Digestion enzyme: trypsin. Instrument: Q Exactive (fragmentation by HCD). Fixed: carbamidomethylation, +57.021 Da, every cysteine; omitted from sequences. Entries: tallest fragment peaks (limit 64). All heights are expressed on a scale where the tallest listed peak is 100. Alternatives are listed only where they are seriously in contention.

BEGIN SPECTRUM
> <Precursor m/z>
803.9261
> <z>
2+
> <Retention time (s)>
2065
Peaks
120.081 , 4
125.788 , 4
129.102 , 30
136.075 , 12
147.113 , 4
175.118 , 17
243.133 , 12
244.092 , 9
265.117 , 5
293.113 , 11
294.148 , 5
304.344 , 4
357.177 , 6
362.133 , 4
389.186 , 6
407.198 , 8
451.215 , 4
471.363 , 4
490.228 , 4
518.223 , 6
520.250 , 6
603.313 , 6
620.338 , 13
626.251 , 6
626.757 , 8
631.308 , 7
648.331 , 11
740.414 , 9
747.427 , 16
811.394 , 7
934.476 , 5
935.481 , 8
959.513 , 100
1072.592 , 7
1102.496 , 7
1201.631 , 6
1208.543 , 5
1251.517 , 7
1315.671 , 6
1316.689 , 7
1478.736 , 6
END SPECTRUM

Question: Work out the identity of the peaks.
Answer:
- 175.118: y_1 +R
- 747.427: y_7
- 959.513: y_9 +PD
- 1072.592: y_10 +I
- 1315.671: y_12 +DQ
- 1478.736: y_13 +Y
- 407.198: b_3 +KYD
- 648.331: b_5 +QI
- 389.186: b_3-H2O
- 518.223: b_4-NH3
- 631.308: b_5-NH3
- 620.338: a_5
- 244.092: internal-DQ
- 357.177: internal-DQI
- 136.075: Imm-Y

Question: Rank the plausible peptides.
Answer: KYDQIPDTSSLAIR - confident

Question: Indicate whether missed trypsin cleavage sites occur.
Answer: 1 (after K1).

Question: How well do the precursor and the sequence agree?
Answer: The calculated m/z is 803.9254, so the error is +0.9 ppm.

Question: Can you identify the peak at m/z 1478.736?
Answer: m/z 1478.736, ion y_13, the last 13 residues (YDQIPDTSSLAIR), charge 1+.

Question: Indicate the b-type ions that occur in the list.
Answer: b3 and b5.